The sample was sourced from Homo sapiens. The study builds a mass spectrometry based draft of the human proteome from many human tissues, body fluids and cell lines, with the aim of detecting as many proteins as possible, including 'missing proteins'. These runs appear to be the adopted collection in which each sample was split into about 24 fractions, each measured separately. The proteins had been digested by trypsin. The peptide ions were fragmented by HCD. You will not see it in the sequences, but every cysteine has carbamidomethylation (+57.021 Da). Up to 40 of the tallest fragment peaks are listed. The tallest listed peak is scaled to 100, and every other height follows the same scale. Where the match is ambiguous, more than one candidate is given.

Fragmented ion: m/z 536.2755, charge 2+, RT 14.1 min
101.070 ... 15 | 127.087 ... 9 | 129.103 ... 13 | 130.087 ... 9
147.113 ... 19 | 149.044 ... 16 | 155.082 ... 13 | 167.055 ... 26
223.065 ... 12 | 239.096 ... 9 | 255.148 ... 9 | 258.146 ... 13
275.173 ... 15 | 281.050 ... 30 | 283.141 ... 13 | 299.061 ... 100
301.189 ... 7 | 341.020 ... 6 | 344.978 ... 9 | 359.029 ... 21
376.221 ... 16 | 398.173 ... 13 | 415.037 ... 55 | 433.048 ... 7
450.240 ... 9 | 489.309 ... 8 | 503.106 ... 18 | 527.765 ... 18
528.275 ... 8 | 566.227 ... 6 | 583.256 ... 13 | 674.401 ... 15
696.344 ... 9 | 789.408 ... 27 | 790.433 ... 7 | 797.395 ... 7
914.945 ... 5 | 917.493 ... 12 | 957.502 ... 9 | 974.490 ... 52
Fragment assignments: 147.113 (y1 +K), 275.173 (y2 +Q), 376.221 (y3 +T), 489.309 (y4 +L), 789.408 (y7 +DAN), 974.490 (y9 +GQ), 155.082 (b2 +PG), 283.141 (b3 +Q), 398.173 (b4 +D), 583.256 (b6 +AN), 696.344 (b7 +L), 797.395 (b8 +T), 129.103 (y1-H2O), 130.087 (y1-NH3), 258.146 (y2-NH3), 450.240 (y8-H2O^2+), 566.227 (b6-NH3), 127.087 (a2), 255.148 (a3), 527.765 (p-NH3^2+), 101.070 (Imm-Q)
Putative peptide: PGQDANLTQK [near certain]
Modifications: none
Calculated mass: 1070.5356 Da
Precursor mass error: +0.8 ppm
Explained intensity: 45%
Protein's organism: Homo sapiens
Precursor neutral mass: 1070.536 Da
Order taken from the database: A5-N6